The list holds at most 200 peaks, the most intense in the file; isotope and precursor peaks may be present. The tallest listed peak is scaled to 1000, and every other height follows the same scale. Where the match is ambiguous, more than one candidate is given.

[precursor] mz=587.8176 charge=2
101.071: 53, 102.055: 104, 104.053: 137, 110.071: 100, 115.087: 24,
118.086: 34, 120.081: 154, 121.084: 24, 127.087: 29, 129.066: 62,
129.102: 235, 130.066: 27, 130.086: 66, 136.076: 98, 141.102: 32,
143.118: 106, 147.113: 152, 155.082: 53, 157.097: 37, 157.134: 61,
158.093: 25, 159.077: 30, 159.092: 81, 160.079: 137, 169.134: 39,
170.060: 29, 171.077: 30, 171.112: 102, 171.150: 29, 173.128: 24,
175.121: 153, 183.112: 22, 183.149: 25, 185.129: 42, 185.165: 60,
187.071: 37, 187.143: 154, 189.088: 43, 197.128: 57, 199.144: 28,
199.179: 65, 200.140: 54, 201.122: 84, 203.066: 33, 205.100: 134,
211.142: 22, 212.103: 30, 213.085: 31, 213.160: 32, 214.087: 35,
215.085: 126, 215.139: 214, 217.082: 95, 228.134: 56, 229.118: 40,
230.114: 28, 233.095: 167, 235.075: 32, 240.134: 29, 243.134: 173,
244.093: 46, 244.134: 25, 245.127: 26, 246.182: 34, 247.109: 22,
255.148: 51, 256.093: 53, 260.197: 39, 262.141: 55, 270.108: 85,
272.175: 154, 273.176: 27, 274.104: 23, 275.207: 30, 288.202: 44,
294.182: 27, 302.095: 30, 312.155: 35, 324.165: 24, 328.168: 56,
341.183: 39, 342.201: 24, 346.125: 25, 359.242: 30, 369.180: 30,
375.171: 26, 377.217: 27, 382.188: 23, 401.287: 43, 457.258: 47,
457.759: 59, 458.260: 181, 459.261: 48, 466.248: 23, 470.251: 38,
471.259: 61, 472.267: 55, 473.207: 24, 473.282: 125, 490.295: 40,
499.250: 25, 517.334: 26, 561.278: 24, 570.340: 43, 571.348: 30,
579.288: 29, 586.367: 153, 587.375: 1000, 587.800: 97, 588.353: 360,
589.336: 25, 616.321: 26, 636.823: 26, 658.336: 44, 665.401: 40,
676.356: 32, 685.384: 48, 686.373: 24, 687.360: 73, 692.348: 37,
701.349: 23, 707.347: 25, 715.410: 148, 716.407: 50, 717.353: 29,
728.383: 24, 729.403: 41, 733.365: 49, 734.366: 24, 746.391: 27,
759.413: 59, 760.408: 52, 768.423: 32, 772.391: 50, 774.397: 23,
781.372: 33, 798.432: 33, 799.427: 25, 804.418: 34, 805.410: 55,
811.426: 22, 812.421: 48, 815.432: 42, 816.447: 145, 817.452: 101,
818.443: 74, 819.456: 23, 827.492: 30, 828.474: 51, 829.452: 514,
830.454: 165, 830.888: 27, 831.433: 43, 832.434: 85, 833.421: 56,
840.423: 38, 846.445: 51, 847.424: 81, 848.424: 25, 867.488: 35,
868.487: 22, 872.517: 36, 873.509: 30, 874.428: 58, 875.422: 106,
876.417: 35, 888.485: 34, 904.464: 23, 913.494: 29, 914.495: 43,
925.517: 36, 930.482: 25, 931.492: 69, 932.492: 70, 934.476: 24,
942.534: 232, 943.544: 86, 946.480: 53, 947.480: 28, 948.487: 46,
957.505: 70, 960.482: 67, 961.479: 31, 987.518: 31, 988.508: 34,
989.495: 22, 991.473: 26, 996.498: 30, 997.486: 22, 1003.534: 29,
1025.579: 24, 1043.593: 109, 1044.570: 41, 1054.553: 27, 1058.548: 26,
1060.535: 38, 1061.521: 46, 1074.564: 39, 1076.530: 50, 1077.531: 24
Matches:
1. MTINEINALR (0.99)
Modifications: none
Calculated monoisotopic mass: 1173.6176 Da
Share of listed intensity explained: 20%
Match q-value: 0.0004
Source protein: DeoR family transcriptional regulator (pRL120199, Q1M4R0)
Taxon: Rhizobium johnstonii
Precursor neutral mass: 1173.621 Da
Order taken from the database: E5-I6
Interpreted peaks: 102.055 = imm. E | 104.053 = imm. M | 158.093 = y1-17 | 175.121 = y1 | 205.100 = a2 | 215.085 = b2-18 | 233.095 = b2 | 288.202 = y2 | 328.168 = b3-18 | 359.242 = y3 | 473.282 = y4 | 715.410 = y6 | 812.421 = y7-17 | 829.452 = y7 | 830.454 = y7 13C | 925.517 = y8-17 | 942.534 = y8 | 943.544 = y8 13C | 1025.579 = y9-18 | 1043.593 = y9

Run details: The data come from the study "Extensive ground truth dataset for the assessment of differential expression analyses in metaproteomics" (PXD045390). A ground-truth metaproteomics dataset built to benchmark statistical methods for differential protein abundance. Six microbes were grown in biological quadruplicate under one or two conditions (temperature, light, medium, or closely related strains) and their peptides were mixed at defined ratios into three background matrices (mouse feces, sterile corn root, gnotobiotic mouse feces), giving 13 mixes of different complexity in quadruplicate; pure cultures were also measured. Digestion of the proteins employed trypsin. The peptide ions were fragmented by HCD; the mass spectrometer was Orbitrap Exploris 480.